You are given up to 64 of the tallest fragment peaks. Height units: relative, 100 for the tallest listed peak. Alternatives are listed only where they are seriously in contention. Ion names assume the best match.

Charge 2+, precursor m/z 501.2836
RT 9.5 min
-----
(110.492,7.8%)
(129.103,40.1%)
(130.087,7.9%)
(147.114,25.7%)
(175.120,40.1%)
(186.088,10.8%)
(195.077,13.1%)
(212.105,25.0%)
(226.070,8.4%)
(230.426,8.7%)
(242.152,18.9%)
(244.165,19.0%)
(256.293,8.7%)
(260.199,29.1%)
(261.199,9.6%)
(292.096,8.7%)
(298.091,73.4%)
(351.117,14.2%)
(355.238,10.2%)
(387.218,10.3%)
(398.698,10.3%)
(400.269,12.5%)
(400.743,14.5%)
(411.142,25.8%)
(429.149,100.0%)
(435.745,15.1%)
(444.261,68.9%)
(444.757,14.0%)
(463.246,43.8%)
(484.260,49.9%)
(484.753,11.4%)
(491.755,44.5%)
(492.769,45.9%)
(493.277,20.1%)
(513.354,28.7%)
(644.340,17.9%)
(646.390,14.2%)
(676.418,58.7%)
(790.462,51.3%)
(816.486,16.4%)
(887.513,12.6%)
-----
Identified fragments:
- 147.114: y1
- 244.165: y2
- 400.269: y3
- 513.354: y4
- 676.418: y5
- 790.462: y6
- 887.513: y7
- 444.261: y7++
- 212.105: b2
- 129.103: y1-H2O
- 130.087: y1-NH3
- 387.218: y6-NH3++
- 435.745: y7-NH3++
- 195.077: b2-NH3
- 492.769: prec-NH3++
First choice: NPNYIRPK - 0.99
PTMs: none
Calculated mass: 1000.5454 Da
Precursor error: +7.2 ppm
Bonds covered: 7 of 7
Observed mass: 1000.553 Da
Order taken from the database: none

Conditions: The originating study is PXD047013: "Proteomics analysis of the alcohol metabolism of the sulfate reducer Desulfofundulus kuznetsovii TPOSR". Organism: Desulfofundulus sp. TPOSR. Recorded for this sample: strain: TPOSR (DSM 110707); genome: GCF_011393055.1; material: cells; treatment: lactate (20 mM) as electron donor; time: mid-exponential phase. Digestion of the proteins employed trypsin. The spectra come from Orbitrap Exploris 480, and fragmentation was by HCD.